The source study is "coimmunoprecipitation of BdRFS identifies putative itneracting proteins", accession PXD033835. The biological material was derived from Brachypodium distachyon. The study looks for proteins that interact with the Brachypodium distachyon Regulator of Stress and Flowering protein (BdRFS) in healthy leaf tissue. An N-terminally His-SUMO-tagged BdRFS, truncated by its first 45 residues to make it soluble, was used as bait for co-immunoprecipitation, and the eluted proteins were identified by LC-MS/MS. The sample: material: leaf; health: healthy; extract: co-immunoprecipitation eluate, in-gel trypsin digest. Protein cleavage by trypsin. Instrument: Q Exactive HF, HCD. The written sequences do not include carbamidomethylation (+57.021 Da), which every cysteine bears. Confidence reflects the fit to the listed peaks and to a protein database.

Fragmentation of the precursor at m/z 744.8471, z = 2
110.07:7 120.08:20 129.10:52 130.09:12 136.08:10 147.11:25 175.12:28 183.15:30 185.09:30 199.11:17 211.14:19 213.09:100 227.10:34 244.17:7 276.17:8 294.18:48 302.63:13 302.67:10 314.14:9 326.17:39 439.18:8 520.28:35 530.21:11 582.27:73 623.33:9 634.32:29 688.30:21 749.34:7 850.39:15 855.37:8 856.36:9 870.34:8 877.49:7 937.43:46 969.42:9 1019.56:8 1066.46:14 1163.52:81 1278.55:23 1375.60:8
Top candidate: IPDPESTDNPEFK
Match confidence: very strong, 99%
PTMs: none
Calculated mass: 1487.6780 Da
Cleavages seen: 10 of 12
Protein's organism: Brachypodium distachyon
Labelled peaks:
147.11,y1
294.18,y2
520.28,y4
634.32,y5
850.39,y7
937.43,y8
1163.52,y10
582.27,y10^2
1278.55,y11
1375.60,y12
688.30,y12^2
211.14,b2
326.17,b3
855.37,b8
969.42,b9
1066.46,b10
129.10,y1-H2O
130.09,y1-NH3
276.17,y2-H2O
183.15,a2
185.09,PD-CO internal
199.11,PE-CO internal
213.09,PD internal
227.10,PE internal
314.14,PES internal
439.18,PDPE internal
530.21,PESTD internal
120.08,F immonium